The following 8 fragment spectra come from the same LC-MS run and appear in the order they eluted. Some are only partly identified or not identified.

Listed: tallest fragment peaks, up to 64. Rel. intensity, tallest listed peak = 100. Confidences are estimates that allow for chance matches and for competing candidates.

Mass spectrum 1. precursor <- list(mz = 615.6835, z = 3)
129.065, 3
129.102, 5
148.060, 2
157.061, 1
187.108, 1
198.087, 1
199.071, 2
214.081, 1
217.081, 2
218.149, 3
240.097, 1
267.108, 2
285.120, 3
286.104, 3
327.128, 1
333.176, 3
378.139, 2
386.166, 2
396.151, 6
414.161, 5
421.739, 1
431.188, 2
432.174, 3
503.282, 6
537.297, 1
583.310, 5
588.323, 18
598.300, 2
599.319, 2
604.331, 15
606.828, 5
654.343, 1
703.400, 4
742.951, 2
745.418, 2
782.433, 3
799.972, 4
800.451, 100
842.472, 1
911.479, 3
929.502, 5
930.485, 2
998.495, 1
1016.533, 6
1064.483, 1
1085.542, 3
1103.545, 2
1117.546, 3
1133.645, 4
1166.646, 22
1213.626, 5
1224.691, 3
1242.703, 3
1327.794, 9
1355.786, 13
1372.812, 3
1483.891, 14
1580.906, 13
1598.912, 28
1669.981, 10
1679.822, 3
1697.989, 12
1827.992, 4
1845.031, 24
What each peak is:
148.060  y1 +E
800.451  b6
1242.703  b10
1355.786  b11 +I
1483.891  b12 +K
1598.912  b13 +D
1697.989  b14 +V
782.433  b6-18
1224.691  b10-18
1580.906  b13-18
1327.794  a11
1669.981  a14
1845.031  prec
Assignment: YRPRINKLNSIKDVE - 55%

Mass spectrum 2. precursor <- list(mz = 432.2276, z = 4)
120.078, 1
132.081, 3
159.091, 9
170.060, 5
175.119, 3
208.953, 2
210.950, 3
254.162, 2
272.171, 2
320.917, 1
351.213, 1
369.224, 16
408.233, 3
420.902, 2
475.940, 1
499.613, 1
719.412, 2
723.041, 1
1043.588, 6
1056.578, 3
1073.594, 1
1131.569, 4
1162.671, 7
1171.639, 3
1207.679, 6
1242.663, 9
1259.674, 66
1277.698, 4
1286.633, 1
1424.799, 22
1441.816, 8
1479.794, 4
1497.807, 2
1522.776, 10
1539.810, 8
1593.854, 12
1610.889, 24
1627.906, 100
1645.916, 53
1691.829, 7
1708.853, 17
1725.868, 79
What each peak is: no ion series assigned
Assignment: no confident match

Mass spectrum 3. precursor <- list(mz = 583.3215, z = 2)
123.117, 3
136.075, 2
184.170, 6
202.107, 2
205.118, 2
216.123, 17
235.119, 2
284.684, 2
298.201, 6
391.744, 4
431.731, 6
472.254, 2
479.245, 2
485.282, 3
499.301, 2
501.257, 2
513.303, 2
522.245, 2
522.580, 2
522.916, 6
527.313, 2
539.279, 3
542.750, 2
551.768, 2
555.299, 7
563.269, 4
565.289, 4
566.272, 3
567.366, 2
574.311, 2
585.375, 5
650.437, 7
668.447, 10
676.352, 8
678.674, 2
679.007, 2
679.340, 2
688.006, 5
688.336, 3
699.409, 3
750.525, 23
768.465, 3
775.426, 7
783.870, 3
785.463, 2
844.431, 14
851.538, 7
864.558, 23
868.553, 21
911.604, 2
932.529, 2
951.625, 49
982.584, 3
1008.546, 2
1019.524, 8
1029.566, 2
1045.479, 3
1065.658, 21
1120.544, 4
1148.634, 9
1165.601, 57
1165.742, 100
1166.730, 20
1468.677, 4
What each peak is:
205.118  y2 +SV
563.269  b5
676.352  b6 +I
775.426  b7 +V
431.731  b8^2 +S
472.254  b9-18^2
574.311  prec-18^2
Assignment: RPDGHIVSVSV - 70%

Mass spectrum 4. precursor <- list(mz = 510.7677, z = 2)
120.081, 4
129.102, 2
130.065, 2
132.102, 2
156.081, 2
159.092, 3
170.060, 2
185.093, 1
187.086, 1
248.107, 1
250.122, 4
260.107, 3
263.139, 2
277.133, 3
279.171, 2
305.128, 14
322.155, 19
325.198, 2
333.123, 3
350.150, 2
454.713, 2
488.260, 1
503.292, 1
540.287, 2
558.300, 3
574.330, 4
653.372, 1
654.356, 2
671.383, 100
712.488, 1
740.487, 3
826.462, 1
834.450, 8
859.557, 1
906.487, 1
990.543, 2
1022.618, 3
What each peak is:
132.102  y1 +L
503.292  y4 +RQS
574.330  y5 +A
671.383  y6 +P
834.450  y7 +Y
350.150  b2 +WY
653.372  y6-18
654.356  y6-17
322.155  a2
325.198  int. PAR
488.260  int. YPAR
540.287  int. PARQS
159.092  W immonium
Assignment: WYPARQSL - 98%

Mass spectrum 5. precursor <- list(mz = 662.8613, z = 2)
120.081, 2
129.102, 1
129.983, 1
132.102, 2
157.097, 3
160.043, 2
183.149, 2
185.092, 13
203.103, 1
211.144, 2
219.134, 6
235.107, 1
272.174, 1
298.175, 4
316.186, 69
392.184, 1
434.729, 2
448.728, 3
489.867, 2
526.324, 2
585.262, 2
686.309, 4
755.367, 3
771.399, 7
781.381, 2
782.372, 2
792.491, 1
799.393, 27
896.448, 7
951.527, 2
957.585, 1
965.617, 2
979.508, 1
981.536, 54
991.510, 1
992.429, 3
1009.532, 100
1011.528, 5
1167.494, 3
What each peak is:
132.102  y1 +L
219.134  y2 +S
316.186  y3 +P
526.324  y5 +PI
185.092  b2 +SP
585.262  b5 +RED
686.309  b6 +T
799.393  b7 +I
896.448  b8 +P
448.728  b8^2
1009.532  b9 +I
298.175  y3-18
781.381  b7-18
782.372  b7-17
991.510  b9-18
157.097  a2
771.399  a7
981.536  a9
183.149  int. IP-28
211.144  int. IP
Assignment: SPREDTIPIPSL - 99%

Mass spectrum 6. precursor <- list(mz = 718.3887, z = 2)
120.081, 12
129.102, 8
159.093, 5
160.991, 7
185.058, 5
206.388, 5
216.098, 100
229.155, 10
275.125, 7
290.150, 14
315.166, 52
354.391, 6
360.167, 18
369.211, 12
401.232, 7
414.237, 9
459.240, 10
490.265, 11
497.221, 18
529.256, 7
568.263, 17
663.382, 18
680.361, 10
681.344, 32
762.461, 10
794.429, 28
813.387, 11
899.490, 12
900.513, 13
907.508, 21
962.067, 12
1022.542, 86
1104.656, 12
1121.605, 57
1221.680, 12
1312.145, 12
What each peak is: no ion series assigned
Assignment: no confident match

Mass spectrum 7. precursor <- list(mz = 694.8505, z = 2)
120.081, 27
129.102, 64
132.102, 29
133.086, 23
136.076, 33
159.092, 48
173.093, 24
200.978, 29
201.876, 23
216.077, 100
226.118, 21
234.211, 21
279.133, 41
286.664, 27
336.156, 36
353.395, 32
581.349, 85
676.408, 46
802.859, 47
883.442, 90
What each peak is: no ion series assigned
Assignment: unknown

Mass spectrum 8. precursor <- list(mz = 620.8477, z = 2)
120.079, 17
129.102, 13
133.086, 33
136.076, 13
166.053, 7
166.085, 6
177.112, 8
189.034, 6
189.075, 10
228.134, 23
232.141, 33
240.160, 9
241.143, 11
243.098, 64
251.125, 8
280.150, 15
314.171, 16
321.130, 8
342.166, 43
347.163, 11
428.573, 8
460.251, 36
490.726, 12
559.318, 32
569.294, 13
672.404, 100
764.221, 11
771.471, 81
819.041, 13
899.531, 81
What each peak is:
232.141  y2 +GR
460.251  y4 +LD
559.318  y5 +V
672.404  y6 +L
771.471  y7 +V
899.531  y8 +Q
243.098  b2 +[+42.0106]-AE
342.166  b3 +V
569.294  b5 +QV
314.171  a3
228.134  int. VQ
Assignment: [+42.0106]-AEVQVLVLDGR - 99%

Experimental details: Sample from Homo sapiens. Conditions of this sample: strain: C1R.B*07:02; material: B-lymphoblastoid cells; genotype: transfected with HLA-B*07:02; treatment: uninfected; extract: HLA class I peptides immunopurified with W6/32 antibody; fraction: pool 5. A protease was not used on the sample before the peptides were measured. MS/MS acquired on Q Exactive.